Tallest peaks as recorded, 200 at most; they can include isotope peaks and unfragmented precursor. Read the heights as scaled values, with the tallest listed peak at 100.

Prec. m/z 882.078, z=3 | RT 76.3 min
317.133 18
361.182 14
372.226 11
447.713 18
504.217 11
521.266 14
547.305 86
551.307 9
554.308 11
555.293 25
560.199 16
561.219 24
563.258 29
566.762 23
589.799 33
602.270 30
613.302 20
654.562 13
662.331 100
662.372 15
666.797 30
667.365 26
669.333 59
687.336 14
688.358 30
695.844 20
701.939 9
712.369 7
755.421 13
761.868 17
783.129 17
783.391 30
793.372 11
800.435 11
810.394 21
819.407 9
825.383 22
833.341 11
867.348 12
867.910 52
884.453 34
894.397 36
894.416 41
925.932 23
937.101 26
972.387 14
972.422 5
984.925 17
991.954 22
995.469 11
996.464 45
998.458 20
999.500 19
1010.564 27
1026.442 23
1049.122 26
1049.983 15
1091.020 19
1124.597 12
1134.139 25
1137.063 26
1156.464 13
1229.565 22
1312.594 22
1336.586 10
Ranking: {"YKGLGEMNAEQLWETTMDPQFR": "60%"}
Marked peaks: y7^2+ at 447.713; y4 at 547.305; b11-H2O^2+ at 602.270; y5 at 662.331; y6 at 793.372; b14^2+ at 825.383; y14-NH3^2+ at 867.910; y7 at 894.416; b17^2+ at 991.954; y8 at 995.469

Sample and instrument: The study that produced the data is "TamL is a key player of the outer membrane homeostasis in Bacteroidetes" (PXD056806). Taxon: Flavobacterium johnsoniae. The sample: medium: CYE medium. For digestion, trypsin was used. Acquisition instrument: timsTOF Pro.